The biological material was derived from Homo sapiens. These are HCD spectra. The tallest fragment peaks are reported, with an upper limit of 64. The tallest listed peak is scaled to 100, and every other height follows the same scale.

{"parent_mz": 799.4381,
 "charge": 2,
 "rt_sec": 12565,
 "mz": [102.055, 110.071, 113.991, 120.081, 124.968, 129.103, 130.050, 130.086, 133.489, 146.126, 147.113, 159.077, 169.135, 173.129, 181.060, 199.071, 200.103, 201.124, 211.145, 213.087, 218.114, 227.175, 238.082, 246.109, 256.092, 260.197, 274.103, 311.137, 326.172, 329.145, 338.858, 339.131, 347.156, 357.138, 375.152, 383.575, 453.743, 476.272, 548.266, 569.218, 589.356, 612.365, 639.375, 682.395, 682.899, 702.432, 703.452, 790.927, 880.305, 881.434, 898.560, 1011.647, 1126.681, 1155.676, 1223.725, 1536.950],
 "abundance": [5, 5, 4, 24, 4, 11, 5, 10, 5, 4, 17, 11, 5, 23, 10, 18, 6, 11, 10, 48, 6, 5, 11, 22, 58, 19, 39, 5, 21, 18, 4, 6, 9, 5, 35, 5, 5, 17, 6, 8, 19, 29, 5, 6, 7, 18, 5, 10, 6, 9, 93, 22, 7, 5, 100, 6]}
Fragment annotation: y1 at 147.113 | y2 at 260.197 | y4 at 476.272 | y5 at 589.356 | y8 at 898.560 | y9 at 1011.647 | y10 at 1126.681 | y11 at 1223.725 | y11^2 at 612.365 | b1 at 130.050 | b3 at 274.103 | b4 at 375.152 | y1-18 at 129.103 | y1-17 at 130.086 | y13-18^2 at 682.395 | b2-18 at 199.071 | b3-18 at 256.092 | b4-18 at 357.138 | b6-18 at 569.218 | a1 at 102.055 | a3 at 246.109 | a4 at 347.156 | precursor-17^2 at 790.927 | int. GT at 159.077 | int. LP at 211.145 | int. PD at 213.087 | int. LL at 227.175 | int. PDL at 326.172 | int. PVLLTD at 639.375 | y13-18^2 13C at 682.899
Candidate: [+42.0106]-SSGTPDLPVLLTDLK
Estimated probability: 0.99
Molecular formula: C71H120N16O25; Monoisotopic mass: 1596.8611 Da; Error: +0.4 ppm; Protein's organism: Homo sapiens